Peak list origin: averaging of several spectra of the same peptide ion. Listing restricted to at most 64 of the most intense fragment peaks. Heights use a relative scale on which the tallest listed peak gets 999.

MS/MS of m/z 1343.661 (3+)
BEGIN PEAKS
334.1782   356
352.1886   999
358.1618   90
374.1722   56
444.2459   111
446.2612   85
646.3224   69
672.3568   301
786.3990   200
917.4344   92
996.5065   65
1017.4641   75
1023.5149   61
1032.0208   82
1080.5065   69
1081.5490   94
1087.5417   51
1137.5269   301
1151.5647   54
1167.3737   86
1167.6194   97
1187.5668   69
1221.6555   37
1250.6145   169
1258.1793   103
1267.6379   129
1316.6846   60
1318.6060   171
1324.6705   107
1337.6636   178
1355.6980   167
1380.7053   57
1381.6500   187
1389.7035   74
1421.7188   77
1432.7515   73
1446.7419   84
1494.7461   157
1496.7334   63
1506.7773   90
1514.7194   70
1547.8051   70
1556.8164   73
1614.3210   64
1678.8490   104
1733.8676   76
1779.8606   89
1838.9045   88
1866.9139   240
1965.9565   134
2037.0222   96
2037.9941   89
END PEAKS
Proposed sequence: ELDWEKTDGLMPVIVQ[+0.9840]HAVSGEVLMLGYMNPEALDK
P(correct): 99%
Modified residues: deamidation on Q16
Molecular formula: C179H282N42O57S3
Calculated monoisotopic mass: 4027.9621 Da
Order not shown by the fragments: E1-D3, W4-E5, K6-D8, G9-L10, P12-V13, I14-Q16, G21-V23, P31-E32, A33-K36
Assigned peaks:
mz,ion
334.1782,int(LGY)
358.1618,b3
446.2612,y4
672.3568,y6
786.3990,y7
917.4344,y8
1017.4641,b8
1023.5149,b18-H2O^2
1080.5065,y9
1087.5417,y20^2
1137.5269,y10
1187.5668,b10
1250.6145,y11
1318.6060,b11
1324.6705,b24^2
1337.6636,precursor-H2O^3
1381.6500,y12
1421.7188,y26^2
1446.7419,b26^2
1494.7461,y13
1496.7334,b13-H2O
1506.7773,y28^2
1514.7194,b13
1547.8051,b28-H2O^2
1678.8490,y31^2
1779.8606,y16
1838.9045,b16-NH3
1866.9139,y17
1965.9565,y18
2037.0222,y19
2037.9941,y19 M+1

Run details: The biological source of the sample is Escherichia coli. MS/MS fragmentation: HCD.